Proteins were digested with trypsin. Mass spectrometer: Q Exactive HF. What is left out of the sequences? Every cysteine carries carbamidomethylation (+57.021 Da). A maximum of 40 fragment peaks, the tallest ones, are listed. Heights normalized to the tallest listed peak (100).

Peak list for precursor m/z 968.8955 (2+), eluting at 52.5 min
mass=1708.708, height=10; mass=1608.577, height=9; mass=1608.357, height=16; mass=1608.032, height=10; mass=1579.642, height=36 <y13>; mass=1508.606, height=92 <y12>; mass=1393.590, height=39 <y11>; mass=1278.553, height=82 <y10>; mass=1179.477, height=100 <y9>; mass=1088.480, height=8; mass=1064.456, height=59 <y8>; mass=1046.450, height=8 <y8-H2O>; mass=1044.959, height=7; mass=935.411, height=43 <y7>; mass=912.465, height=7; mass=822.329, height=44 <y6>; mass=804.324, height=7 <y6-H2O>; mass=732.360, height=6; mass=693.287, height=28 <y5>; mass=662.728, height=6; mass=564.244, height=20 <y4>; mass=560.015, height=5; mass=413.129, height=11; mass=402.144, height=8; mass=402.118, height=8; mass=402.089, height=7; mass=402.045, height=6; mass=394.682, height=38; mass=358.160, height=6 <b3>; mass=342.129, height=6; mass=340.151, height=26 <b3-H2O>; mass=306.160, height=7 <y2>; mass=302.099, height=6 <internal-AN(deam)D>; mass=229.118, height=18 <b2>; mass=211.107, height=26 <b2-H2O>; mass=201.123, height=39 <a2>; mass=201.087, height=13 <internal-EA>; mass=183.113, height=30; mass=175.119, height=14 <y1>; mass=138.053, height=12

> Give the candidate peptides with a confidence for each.
EVEAN(deam)DVDEIEEEEMR [99%]

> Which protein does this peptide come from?
Cofilin, actophorin, putative (G4LX89), residues 116 to 131.